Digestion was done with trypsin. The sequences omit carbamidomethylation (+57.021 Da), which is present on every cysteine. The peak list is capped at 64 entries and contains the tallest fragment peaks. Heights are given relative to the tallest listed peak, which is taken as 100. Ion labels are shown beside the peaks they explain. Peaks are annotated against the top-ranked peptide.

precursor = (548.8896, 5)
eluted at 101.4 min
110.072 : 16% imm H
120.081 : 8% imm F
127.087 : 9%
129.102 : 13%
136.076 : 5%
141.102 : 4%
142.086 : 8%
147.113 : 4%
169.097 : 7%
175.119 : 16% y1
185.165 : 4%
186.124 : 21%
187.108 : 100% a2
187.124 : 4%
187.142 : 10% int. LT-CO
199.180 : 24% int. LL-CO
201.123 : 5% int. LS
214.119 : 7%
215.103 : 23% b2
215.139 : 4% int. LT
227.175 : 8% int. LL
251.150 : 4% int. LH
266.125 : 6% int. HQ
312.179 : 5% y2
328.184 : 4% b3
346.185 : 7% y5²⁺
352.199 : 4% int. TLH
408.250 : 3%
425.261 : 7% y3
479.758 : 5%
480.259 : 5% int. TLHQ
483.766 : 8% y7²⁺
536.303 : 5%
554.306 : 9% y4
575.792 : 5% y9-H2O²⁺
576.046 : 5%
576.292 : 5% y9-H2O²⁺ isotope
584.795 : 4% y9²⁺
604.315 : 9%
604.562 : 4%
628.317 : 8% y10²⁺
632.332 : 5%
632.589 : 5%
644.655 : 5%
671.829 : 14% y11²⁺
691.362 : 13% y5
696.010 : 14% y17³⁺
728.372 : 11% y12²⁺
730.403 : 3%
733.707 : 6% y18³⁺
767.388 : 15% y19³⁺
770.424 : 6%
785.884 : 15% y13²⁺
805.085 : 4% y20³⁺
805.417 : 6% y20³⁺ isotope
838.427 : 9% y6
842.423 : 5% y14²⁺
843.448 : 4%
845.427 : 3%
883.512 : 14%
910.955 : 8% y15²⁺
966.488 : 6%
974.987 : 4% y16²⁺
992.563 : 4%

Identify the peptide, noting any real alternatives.
DVLLTLHQHLDLSSSDKFHELHR, 0.99